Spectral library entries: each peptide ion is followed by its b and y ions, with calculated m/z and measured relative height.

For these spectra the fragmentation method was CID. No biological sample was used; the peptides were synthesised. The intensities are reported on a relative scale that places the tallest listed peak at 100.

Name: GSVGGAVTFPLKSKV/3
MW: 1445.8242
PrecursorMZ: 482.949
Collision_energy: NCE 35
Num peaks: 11
336.226 19 y6++
409.760 10 y7++
460.284 14 y8++
461.308 5 y4
509.818 19 y9++
545.337 24 y10++
573.848 24 y11++
574.392 29 y5
602.358 29 y12++
665.380 100 b14++
671.445 19 y6

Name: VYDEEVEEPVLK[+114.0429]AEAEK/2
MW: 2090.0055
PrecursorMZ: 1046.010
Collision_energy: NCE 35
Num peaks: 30
347.193 4 y3
378.166 3 b3
476.235 6 y4
507.209 3 b4
547.272 20 y5
549.811 1 y9++
636.251 14 b5
678.854 2 y11++
728.388 1 y12++
735.320 11 b6
789.410 20 y6
792.909 3 y13++
857.431 6 y14++
864.362 13 b7
902.494 16 y7
914.944 14 y15++
993.405 23 b8
1001.563 3 y8
1098.615 100 y9
1189.526 6 b10
1227.658 40 y10
1302.610 6 b11
1356.701 53 y11
1455.769 20 y12
1544.748 8 b12
1584.812 3 y13
1615.785 3 b13
1744.828 3 b14
1815.865 1 b15
1944.907 2 b16

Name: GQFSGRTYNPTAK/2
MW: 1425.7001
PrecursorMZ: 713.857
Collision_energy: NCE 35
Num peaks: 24
218.150 5 y2
319.198 3 y3
333.156 3 b3
416.250 36 y4
506.236 3 b9++
530.293 11 y5
547.783 5 y10++
554.762 5 b10++
605.286 9 b11++
621.317 21 y11++
633.310 9 b6
640.805 16 b12++
685.347 5 y12++
693.357 7 y6
734.358 4 b7
794.404 7 y7
897.421 20 b8
1007.527 9 y9
1011.464 100 b9
1094.559 11 y10
1108.517 3 b10
1209.565 20 b11
1241.627 8 y11
1280.602 29 b12

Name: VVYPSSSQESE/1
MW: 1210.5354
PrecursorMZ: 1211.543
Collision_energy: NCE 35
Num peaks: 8
633.324 3 b6
666.258 2 y6
720.356 2 b7
848.415 7 b8
850.342 100 y8
977.457 23 b9
1013.406 89 y9
1064.490 11 b10

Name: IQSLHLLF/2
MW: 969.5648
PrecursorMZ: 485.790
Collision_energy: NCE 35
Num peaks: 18
166.086 53 y1
242.150 37 b2
279.170 14 y2
290.166 2 b5++
321.702 1 y5++
329.182 5 b3
346.708 20 b6++
392.254 5 y3
403.250 87 b7++
429.248 15 y7++
442.266 5 b4
529.313 7 y4
579.325 10 b5
642.397 4 y5
692.409 32 b6
729.429 91 y6
805.493 100 b7
857.488 7 y7

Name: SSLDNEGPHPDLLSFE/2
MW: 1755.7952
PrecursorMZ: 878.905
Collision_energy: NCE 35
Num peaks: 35
295.129 30 y2
382.161 19 y3
403.182 9 b4
469.204 3 b9++
479.237 1 y8++
495.245 10 y4
517.225 4 b5
575.244 2 b11++
608.329 7 y5
631.786 2 b12++
646.268 17 b6
677.817 4 y12++
688.328 10 b13++
703.289 3 b7
723.356 12 y6
731.844 19 b14++
735.331 8 y13++
791.873 46 y14++
800.342 2 b8
805.378 47 b15++
820.409 22 y7
835.389 6 y15++
937.401 20 b9
957.468 7 y8
1054.520 18 y9
1111.542 89 y10
1149.481 13 b11
1240.584 13 y11
1262.565 28 b12
1354.627 23 y12
1375.649 100 b13
1462.681 44 b14
1469.654 14 y13
1582.738 1 y14
1609.749 1 b15

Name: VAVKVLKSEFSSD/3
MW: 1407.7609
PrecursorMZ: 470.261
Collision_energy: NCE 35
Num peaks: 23
134.045 4 y1
171.113 8 b2
221.077 17 y2
270.181 2 b3
305.718 1 b6++
308.109 4 y3
369.765 3 b7++
398.276 3 b4
413.281 2 b8++
455.177 7 y4
477.803 4 b9++
497.345 4 b5
551.337 11 b10++
570.301 3 y10++
594.853 54 b11++
610.429 54 b6
619.835 100 y11++
638.369 88 b12++
655.354 21 y12++
671.252 2 y6
738.524 2 b7
825.556 2 b8
912.431 1 y8